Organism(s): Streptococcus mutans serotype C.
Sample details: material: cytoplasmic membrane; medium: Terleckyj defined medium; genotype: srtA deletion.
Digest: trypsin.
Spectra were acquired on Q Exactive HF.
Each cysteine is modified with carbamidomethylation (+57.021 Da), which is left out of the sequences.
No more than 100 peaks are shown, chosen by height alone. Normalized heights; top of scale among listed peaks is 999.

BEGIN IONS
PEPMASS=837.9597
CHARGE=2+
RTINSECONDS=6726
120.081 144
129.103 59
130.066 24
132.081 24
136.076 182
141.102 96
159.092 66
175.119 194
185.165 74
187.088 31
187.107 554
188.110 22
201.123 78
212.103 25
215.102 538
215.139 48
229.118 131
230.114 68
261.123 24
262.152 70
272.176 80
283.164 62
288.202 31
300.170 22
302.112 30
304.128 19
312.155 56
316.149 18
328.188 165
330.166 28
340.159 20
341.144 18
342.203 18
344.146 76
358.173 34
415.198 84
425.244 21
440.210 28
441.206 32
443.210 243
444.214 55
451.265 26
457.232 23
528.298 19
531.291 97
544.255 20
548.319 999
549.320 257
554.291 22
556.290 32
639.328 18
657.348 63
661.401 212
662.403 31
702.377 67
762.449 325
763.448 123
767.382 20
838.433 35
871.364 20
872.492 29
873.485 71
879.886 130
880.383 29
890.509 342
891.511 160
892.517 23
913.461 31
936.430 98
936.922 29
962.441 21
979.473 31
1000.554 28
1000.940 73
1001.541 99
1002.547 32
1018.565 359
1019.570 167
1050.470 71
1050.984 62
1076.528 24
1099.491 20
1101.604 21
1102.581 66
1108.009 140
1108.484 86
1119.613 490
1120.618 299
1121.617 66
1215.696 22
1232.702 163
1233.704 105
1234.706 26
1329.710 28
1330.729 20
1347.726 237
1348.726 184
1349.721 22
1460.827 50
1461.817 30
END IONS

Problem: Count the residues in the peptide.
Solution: Residues: 14.

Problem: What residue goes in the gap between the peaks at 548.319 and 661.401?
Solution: The separation is 113.082, consistent with leucine or isoleucine (L/I) at residue mass 113.084.

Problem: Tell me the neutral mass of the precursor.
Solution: It is 1673.905 Da, since (m/z − 1.00728) × 2 gives that value.

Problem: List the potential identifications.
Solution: DVLDLTQQTLPYLR, probability 0.99

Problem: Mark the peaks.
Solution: y1 175.119 | y2 288.202 | y3 451.265 | y4 548.319 | y5 661.401 | y6 762.449 | y7 890.509 | y8 1018.565 | y9 1119.613 | y10 1232.702 | y11 1347.726 | b2 215.102 | b3 328.188 | b4 443.210 | b6 657.348 | b8 913.461 | y4-NH3 531.291 | y7-H2O 872.492 | y7-NH3 873.485 | y8-H2O 1000.554 | y8-NH3 1001.541 | y9-H2O 1101.604 | y9-NH3 1102.581 | y11-H2O 1329.710 | b6-H2O 639.328 | a2 187.107 | int(LD-CO) 201.123 | int(TQ-H2O) 212.103 | int(LT) 215.139 | int(LD) 229.118 | int(TQ) 230.114 | int(PY) 261.123 | int(DLT-H2O) 312.155 | int(DLT) 330.166 | int(TQQ-H2O) 340.159 | int(LDL) 342.203 | int(TQQ) 358.173 | imm Y 136.076 | a2 isotope 188.110 | b4 isotope 444.214 | y4 isotope 549.320 | y5 isotope 662.403 | y6 isotope 763.448 | y7 isotope 891.511 | y7 2nd isotope 892.517 | y8-NH3 isotope 1002.547 | y8 isotope 1019.570 | y9 isotope 1120.618 | y9 2nd isotope 1121.617 | y10 isotope 1233.704 | y10 2nd isotope 1234.706 | y11 isotope 1348.726 | y11 2nd isotope 1349.721

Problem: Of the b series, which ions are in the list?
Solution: b2, b3, b4, b6 and b8.

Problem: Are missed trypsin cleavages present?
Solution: Count: 0.